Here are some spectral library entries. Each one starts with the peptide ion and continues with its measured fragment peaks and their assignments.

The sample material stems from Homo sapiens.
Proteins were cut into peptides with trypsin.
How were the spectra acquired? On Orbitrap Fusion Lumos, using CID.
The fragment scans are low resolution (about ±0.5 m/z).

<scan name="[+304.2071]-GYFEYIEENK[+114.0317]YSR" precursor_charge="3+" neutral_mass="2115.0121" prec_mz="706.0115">
<msms>
  <peak mz="262.0" ab="10" label="y2"/>
  <peak mz="320.9" ab="7"/>
  <peak mz="321.1" ab="4"/>
  <peak mz="363.1" ab="9"/>
  <peak mz="386.1" ab="5"/>
  <peak mz="401.0" ab="5"/>
  <peak mz="424.9" ab="19"/>
  <peak mz="425.1" ab="28" label="y3"/>
  <peak mz="426.1" ab="5" label="y3 13C"/>
  <peak mz="451.1" ab="13"/>
  <peak mz="452.2" ab="5"/>
  <peak mz="482.7" ab="23"/>
  <peak mz="511.2" ab="6"/>
  <peak mz="511.7" ab="5"/>
  <peak mz="512.2" ab="5"/>
  <peak mz="516.2" ab="4"/>
  <peak mz="520.1" ab="5"/>
  <peak mz="522.1" ab="5"/>
  <peak mz="522.2" ab="4"/>
  <peak mz="530.1" ab="4"/>
  <peak mz="539.1" ab="38" label="b6^2"/>
  <peak mz="539.5" ab="6"/>
  <peak mz="539.7" ab="6"/>
  <peak mz="539.9" ab="5"/>
  <peak mz="547.3" ab="6"/>
  <peak mz="548.3" ab="21"/>
  <peak mz="575.1" ab="4"/>
  <peak mz="576.7" ab="8" label="y8^2"/>
  <peak mz="599.7" ab="6"/>
  <peak mz="603.1" ab="4"/>
  <peak mz="603.7" ab="12" label="b7^2"/>
  <peak mz="604.2" ab="4"/>
  <peak mz="613.2" ab="6"/>
  <peak mz="619.3" ab="4"/>
  <peak mz="633.1" ab="4"/>
  <peak mz="640.2" ab="7"/>
  <peak mz="646.8" ab="5"/>
  <peak mz="647.2" ab="10"/>
  <peak mz="648.1" ab="5"/>
  <peak mz="649.1" ab="6"/>
  <peak mz="649.6" ab="7"/>
  <peak mz="656.7" ab="5"/>
  <peak mz="657.2" ab="6"/>
  <peak mz="658.2" ab="6"/>
  <peak mz="658.3" ab="6"/>
  <peak mz="658.6" ab="4"/>
  <peak mz="661.5" ab="5"/>
  <peak mz="666.1" ab="5"/>
  <peak mz="666.9" ab="7"/>
  <peak mz="667.3" ab="6" label="y4"/>
  <peak mz="667.9" ab="6"/>
  <peak mz="668.0" ab="5"/>
  <peak mz="668.3" ab="12" label="b8^2"/>
  <peak mz="671.3" ab="7"/>
  <peak mz="672.3" ab="93"/>
  <peak mz="672.4" ab="100" label="b3"/>
  <peak mz="678.3" ab="5"/>
  <peak mz="679.3" ab="4"/>
  <peak mz="682.3" ab="5"/>
  <peak mz="686.8" ab="12"/>
  <peak mz="687.5" ab="4"/>
  <peak mz="688.1" ab="32"/>
  <peak mz="689.1" ab="5"/>
  <peak mz="689.8" ab="5"/>
  <peak mz="693.7" ab="11"/>
  <peak mz="693.9" ab="13"/>
  <peak mz="694.1" ab="11"/>
  <peak mz="694.5" ab="8"/>
  <peak mz="696.7" ab="20"/>
  <peak mz="697.2" ab="13"/>
  <peak mz="746.9" ab="5"/>
  <peak mz="747.3" ab="7"/>
  <peak mz="781.3" ab="13" label="y5"/>
  <peak mz="782.2" ab="4" label="y5 13C"/>
  <peak mz="782.5" ab="4"/>
  <peak mz="801.1" ab="16" label="b4"/>
  <peak mz="801.4" ab="15"/>
  <peak mz="802.3" ab="6"/>
  <peak mz="833.1" ab="5"/>
  <peak mz="837.3" ab="5"/>
  <peak mz="845.7" ab="4"/>
  <peak mz="846.3" ab="64" label="b10^2"/>
  <peak mz="846.7" ab="23"/>
  <peak mz="864.1" ab="18"/>
  <peak mz="910.2" ab="9"/>
  <peak mz="910.3" ab="11" label="y6"/>
  <peak mz="927.8" ab="21" label="b11^2"/>
  <peak mz="928.1" ab="6"/>
  <peak mz="962.2" ab="6"/>
  <peak mz="964.3" ab="34" label="b5"/>
  <peak mz="965.3" ab="5" label="b5 13C"/>
  <peak mz="971.3" ab="9" label="b12^2"/>
  <peak mz="971.8" ab="5"/>
  <peak mz="1021.3" ab="6"/>
  <peak mz="1039.3" ab="11" label="y7"/>
  <peak mz="1040.1" ab="4" label="y7 13C"/>
  <peak mz="1040.3" ab="5"/>
  <peak mz="1077.3" ab="11"/>
  <peak mz="1077.4" ab="11" label="b6"/>
  <peak mz="1078.3" ab="8" label="b6 13C"/>
</msms>
</scan>
Assignment confidence: highly likely, 90%